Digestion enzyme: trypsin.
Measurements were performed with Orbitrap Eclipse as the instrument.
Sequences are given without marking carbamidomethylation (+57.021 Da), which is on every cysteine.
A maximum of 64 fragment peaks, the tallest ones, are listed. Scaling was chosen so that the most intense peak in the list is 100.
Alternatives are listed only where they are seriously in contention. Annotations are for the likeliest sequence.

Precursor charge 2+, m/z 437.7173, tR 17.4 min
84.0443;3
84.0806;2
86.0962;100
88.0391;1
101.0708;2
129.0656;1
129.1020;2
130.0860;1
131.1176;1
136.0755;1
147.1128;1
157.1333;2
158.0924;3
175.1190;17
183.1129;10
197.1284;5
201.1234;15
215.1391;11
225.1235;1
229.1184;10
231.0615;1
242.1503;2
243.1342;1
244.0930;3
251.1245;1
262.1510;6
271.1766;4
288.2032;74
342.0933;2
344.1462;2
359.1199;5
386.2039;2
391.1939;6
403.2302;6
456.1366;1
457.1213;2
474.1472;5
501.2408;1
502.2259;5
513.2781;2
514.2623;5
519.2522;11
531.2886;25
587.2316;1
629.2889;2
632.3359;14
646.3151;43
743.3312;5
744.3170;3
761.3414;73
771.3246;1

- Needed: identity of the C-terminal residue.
  R, arginine.

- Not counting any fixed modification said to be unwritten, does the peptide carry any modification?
  No modifications to list.

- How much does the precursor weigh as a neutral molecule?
  Result 873.420 Da; calc: (m/z − 1.00728) × 2.

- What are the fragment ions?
  175.1190 y1; 288.2032 y2; 403.2302 y3; 531.2886 y4; 646.3151 y5; 761.3414 y6; 229.1184 b2; 344.1462 b3; 587.2316 b5; 158.0924 y1-NH3; 271.1766 y2-NH3; 386.2039 y3-NH3; 513.2781 y4-H2O; 514.2623 y4-NH3; 629.2889 y5-NH3; 743.3312 y6-H2O; 744.3170 y6-NH3; 201.1234 a2; 231.0615 internal DD; 244.0930 internal DQ; 359.1199 internal DDQ; 474.1472 internal DDQD; 84.0443 immonium Q-NH3; 86.0962 immonium L/I; 88.0391 immonium D; 101.0708 immonium Q

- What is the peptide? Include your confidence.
  IDDQDIR 0.99

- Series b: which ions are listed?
  b2, b3 and b5.

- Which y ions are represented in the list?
  y1, y2, y3, y4, y5 and y6.

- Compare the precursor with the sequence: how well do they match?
  Error +1.0 ppm vs. calculated m/z 437.7169.

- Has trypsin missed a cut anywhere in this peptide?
  None were missed.